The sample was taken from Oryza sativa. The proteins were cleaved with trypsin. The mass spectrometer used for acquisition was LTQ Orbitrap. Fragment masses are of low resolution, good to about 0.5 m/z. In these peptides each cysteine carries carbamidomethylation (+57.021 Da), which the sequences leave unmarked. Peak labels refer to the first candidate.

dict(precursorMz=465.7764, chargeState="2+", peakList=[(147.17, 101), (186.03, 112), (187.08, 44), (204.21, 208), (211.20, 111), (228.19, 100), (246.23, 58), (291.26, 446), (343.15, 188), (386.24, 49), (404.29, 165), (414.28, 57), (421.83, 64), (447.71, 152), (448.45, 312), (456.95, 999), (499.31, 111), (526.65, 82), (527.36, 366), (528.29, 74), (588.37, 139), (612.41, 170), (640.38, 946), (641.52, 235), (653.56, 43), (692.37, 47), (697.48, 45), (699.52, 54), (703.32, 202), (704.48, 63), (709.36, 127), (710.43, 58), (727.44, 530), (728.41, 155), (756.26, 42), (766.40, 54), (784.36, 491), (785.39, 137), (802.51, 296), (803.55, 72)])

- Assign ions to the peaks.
  y1 = 147.17, y2 = 204.21, y3 = 291.26, y4 = 404.29, y6 = 588.37, y7 = 703.32, b2 = 228.19, b3 = 343.15, b4 = 414.28, b5 = 527.36, b6 = 640.38, b7 = 727.44, b8 = 784.36, b2-NH3 = 211.20, b7-H2O = 709.36, b8-H2O = 766.40, a6 = 612.41, a7 = 699.52, y5-H2O or a5 = 499.31, p-H2O++ = 456.95, b5 M+1 = 528.29, b6 M+1 = 641.52, y7 M+1 = 704.48, b7 M+1 = 728.41, b8 M+1 = 785.39

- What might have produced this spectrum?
  ARDAILSGK (confidence 0.99)

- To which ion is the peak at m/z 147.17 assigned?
  At m/z 147.17 the ion is y1, which denotes the last residue (K), charge 1+.

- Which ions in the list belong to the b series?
  b2, b3, b4, b5, b6, b7 and b8.

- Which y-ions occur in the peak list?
  y1, y2, y3, y4, y6 and y7.

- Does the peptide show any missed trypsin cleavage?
  Missed after R2; count 1.